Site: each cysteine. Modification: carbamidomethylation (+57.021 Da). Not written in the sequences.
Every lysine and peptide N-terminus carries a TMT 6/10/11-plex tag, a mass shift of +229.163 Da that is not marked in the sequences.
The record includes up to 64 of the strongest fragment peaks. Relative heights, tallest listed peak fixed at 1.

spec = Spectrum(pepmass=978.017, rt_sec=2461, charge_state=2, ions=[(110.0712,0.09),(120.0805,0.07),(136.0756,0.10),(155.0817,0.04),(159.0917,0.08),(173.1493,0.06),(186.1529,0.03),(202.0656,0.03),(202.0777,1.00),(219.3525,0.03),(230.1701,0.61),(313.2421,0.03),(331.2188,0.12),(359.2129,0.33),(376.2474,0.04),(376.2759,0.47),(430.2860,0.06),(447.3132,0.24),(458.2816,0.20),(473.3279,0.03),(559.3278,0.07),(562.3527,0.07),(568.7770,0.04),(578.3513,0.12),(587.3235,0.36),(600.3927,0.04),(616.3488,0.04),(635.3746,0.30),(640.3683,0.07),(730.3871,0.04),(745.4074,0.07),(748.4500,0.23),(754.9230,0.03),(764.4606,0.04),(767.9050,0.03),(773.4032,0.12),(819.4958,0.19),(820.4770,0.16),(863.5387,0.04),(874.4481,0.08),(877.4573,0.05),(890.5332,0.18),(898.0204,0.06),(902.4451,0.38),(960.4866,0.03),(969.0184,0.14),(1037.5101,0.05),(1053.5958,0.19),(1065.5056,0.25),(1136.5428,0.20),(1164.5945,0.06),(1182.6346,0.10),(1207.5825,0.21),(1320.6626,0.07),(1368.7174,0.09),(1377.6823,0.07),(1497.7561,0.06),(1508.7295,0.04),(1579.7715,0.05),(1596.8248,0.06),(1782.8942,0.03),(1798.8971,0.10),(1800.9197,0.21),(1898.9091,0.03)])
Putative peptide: EVEWEYAALGMAK - very strong
Modified residues: only the fixed ones
Elemental formula: C84[13C]8H141N17[15N]2O25S
Backbone bonds with an ion: 12 of 12
Fragment assignments: 136.0756 imm Y, 159.0917 imm W, 230.1701 intact tag, 331.2188 a1, 359.2129 b1, 376.2759 y1, 430.2860 a2, 447.3132 y2, 458.2816 b2, 559.3278 a3, 578.3513 y3, 587.3235 b3, 635.3746 y4, 745.4074 a4, 773.4032 b4, 819.4958 y6, 874.4481 a5, 890.5332 y7, 902.4451 b5, 969.0184 prec-H2O(2+), 1037.5101 a6, 1053.5958 y8, 1065.5056 b6, 1136.5428 b7, 1182.6346 y9, 1207.5825 b8, 1320.6626 b9, 1368.7174 y10, 1377.6823 b10, 1497.7561 y11, 1508.7295 b11, 1579.7715 b12, 1596.8248 y12

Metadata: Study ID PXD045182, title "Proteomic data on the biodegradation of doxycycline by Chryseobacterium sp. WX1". Species of origin: Chryseobacterium sp. P567. Recorded for this sample: strain: WX1; material: cells; time: 24 h; medium: doxycycline degradation medium. The digest was prepared with trypsin. Instrument: Orbitrap Exploris 480 (fragmentation by HCD).